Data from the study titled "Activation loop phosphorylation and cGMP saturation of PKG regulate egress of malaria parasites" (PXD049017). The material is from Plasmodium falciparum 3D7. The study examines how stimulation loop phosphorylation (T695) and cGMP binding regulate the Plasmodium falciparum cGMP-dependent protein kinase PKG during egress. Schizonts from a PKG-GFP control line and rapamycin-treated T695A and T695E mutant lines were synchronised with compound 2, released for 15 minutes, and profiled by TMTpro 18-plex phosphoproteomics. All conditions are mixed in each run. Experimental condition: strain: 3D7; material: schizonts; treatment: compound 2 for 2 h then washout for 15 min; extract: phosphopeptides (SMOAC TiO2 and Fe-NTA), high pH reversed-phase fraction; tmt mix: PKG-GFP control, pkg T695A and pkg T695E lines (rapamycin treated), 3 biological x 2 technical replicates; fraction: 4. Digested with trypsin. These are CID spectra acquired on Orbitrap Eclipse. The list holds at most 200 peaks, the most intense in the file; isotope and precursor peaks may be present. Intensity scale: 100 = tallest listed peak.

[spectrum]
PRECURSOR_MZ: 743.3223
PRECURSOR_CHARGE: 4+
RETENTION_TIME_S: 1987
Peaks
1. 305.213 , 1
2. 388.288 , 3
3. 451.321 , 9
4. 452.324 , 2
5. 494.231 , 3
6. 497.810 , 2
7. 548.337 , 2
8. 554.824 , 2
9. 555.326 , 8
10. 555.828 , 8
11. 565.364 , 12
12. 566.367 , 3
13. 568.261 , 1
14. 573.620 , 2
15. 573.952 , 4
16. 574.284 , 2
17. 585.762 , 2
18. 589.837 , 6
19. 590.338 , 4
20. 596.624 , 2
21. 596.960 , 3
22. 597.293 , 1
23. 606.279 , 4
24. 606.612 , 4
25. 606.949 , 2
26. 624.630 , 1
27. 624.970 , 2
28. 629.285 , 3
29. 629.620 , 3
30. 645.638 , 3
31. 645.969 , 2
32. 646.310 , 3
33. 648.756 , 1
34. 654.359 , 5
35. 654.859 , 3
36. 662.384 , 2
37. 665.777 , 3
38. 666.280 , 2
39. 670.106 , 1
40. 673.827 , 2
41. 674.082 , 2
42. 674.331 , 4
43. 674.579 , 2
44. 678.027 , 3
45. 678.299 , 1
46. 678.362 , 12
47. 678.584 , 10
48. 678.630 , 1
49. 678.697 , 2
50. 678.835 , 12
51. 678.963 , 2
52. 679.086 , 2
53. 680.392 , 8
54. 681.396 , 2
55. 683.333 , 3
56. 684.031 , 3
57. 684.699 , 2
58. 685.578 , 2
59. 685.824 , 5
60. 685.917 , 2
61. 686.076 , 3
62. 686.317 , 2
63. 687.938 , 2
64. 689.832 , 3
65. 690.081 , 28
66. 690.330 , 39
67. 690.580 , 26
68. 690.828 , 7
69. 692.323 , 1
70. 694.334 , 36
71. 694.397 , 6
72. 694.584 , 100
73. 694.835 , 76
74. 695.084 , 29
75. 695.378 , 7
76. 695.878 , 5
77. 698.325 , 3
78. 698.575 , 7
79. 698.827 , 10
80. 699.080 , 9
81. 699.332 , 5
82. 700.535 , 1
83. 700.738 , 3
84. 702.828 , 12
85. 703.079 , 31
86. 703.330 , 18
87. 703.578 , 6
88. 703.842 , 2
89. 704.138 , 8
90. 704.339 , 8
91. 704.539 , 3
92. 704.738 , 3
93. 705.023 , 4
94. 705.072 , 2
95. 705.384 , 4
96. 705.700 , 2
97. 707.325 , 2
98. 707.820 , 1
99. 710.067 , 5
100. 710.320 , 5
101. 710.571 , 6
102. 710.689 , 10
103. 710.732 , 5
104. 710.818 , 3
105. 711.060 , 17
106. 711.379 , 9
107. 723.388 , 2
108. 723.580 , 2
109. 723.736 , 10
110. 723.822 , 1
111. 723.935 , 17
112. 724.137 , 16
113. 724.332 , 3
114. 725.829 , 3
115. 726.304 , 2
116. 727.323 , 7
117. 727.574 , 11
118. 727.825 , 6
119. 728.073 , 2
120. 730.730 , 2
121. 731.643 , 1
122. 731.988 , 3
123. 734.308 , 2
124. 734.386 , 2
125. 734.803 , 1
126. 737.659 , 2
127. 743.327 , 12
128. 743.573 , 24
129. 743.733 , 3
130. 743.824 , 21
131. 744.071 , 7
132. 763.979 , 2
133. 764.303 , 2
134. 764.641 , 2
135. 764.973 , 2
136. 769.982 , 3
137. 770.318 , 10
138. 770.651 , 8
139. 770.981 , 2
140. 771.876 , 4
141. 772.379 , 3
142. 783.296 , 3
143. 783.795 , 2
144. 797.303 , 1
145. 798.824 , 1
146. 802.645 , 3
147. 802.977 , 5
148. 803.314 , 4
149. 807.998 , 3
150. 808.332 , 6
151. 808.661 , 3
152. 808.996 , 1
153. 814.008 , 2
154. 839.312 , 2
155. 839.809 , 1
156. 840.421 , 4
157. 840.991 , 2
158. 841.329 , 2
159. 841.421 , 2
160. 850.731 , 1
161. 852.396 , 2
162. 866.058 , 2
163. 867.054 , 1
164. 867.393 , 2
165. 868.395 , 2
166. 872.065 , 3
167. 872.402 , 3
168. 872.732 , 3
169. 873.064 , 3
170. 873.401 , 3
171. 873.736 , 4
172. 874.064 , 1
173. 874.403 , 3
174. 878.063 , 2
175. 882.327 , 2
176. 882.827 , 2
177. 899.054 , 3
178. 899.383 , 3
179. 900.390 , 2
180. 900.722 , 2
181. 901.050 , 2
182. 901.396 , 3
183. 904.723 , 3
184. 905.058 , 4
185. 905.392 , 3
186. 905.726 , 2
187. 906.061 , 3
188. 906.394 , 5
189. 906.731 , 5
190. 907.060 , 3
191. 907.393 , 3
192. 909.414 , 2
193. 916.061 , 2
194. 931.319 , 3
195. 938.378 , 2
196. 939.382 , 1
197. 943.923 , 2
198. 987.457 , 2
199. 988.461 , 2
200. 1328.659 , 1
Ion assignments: 451.321 y1 | 565.364 y2 | 680.392 y3 | 840.421 y4 | 987.457 y5 | 494.231 y5²⁺ | 783.296 y9²⁺ | 931.319 y11²⁺ | 497.810 b3²⁺ | 555.326 b4²⁺ | 771.876 b7²⁺ | 568.261 b8³⁺ | 606.279 b9³⁺ | 764.303 b12³⁺ | 802.645 b13³⁺ | 548.337 y2-NH3 | 662.384 y3-H2O | 585.762 y7-H3PO4²⁺ | 665.777 y8-H3PO4²⁺ | 734.308 y9-H3PO4²⁺ | 798.824 y10-H3PO4²⁺ | 839.312 y10-NH3²⁺ | 882.327 y11-H3PO4²⁺ | 589.837 b5-H3PO4²⁺ | 654.359 b6-H3PO4²⁺ | 694.835 b6-NH3²⁺ | 727.323 prec-CH4SO⁴⁺ | 743.327 prec⁴⁺ | 305.213 whole tag | 452.324 y1 13C | 555.828 b4²⁺ 13C | 566.367 y2 13C | 590.338 b5-H3PO4²⁺ 13C | 606.612 b9³⁺ 13C | 606.949 b9³⁺ 13C2 | 654.859 b6-H3PO4²⁺ 13C | 666.280 y8-H3PO4²⁺ 13C | 681.396 y3 13C | 727.574 prec-CH4SO⁴⁺ 13C | 727.825 prec-CH4SO⁴⁺ 13C2 | 728.073 prec-CH4SO⁴⁺ 13C3 | 743.573 prec⁴⁺ 13C | 743.824 prec⁴⁺ 13C2 | 744.071 prec⁴⁺ 13C3 | 764.641 b12³⁺ 13C | 764.973 b12³⁺ 13C2 | 772.379 b7²⁺ 13C | 783.795 y9²⁺ 13C | 802.977 b13³⁺ 13C | 803.314 b13³⁺ 13C2 | 839.809 y10-NH3²⁺ 13C | 841.421 y4 13C | 882.827 y11-H3PO4²⁺ 13C | 988.461 y5 13C
Top candidate: [+304.2071]-QK[+304.2071]EDS[+79.9663]EHC[+57.0215]NS[+79.9663]M[+15.9949]C[+57.0215]DNK[+304.2071] (0.99)
PTMs: a TMTpro tag on the N-terminus, a TMTpro tag on K2, phosphorylation on S5, carbamidomethylation on C8, phosphorylation on S10, oxidation on M11, carbamidomethylation on C12 and a TMTpro tag on K15
Monoisotopic mass: 2969.2578 Da
Precursor error: +0.8 ppm
Cleavages seen: 11 of 14
Protein: Protein phosphatase PPM12, putative (PF3D7_0704800, Q8IC22)
Protein's organism: Plasmodium falciparum